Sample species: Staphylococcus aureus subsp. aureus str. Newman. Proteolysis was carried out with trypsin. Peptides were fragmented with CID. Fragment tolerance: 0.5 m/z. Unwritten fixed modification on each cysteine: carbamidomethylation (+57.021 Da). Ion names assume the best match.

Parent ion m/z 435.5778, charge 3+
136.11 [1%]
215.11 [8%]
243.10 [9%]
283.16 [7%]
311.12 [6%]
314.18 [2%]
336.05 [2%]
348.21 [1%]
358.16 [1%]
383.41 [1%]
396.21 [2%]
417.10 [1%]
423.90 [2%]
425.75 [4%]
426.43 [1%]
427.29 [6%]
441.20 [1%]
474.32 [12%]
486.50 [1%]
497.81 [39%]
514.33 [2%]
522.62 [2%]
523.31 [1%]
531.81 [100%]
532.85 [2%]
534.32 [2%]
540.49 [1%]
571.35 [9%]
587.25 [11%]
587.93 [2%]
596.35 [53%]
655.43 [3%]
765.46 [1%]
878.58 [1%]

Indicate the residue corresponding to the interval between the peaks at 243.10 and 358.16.
The gap comes to 115.06. The residue that fits is aspartate (D), residue mass 115.03.

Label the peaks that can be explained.
y2 (314.18), y3 (427.29), y5 (655.43), y6++ (396.21), y8++ (474.32), y9++ (531.81), y10++ (596.35), b2 (243.10), b3 (358.16), b5 (514.33), b7 (765.46), y10-H2O++ (587.25), a2 (215.11)

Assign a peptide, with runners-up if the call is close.
IEDGVK[Label:13C(6)15N(2)]DILER[Label:13C(6)15N(4)] [confident]

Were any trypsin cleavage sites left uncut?
None present.

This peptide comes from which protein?
Formate dehydrogenase (NWMN_0121, A0A0H3KDH5), residues 304 to 314.

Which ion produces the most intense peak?
The ion at m/z 531.81 is y9++, corresponding to the last 9 residues (DGVKDILER), charge 2+.